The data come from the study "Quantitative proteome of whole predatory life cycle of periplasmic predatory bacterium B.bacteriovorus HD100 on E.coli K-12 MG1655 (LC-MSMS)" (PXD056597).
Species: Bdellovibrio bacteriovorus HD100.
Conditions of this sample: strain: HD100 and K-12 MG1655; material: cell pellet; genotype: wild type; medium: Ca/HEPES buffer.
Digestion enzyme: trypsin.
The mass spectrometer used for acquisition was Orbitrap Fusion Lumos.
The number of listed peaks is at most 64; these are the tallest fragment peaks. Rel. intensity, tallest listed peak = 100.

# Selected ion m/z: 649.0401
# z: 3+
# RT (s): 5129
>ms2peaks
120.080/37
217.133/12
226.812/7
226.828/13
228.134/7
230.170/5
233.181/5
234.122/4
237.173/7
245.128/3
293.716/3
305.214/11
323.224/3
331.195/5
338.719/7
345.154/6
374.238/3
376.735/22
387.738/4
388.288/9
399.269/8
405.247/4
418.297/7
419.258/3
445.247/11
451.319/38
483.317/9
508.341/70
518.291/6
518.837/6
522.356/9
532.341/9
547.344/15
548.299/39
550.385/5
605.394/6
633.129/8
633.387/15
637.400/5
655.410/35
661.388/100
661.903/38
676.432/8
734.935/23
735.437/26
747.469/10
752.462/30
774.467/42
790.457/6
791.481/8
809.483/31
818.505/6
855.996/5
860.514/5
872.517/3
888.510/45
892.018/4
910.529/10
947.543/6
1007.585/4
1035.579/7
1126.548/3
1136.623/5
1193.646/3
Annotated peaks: y1 +K(tmtpro) = 451.319; y2 +G = 508.341; y3 +F = 655.410; y4 +P = 752.462; y4(2+) = 376.735; y5 +G = 809.483; y5(2+) = 405.247; y6 +T = 910.529; b2 +(tmtpro)-GG = 419.258; b3 +E = 548.299; b4 +L = 661.388; b5 +L = 774.467; b6 +N = 888.510; b7 +F = 1035.579; b8 +T = 1136.623; b9 +G = 1193.646; y3-H2O = 637.400; y4-NH3 = 735.437; a4 = 633.387; a6 = 860.514; a7 = 1007.585; int PF-CO = 217.133; int LN = 228.134; int PF = 245.128; imm. F = 120.080; whole tag = 305.214
Proposed peptide: (tmtpro)-GGELLNFTGPFGK(tmtpro), probability 65% or (tmtpro)-GGELINFTGPFGK(tmtpro), probability 35%
Neutral mass: 1944.098 Da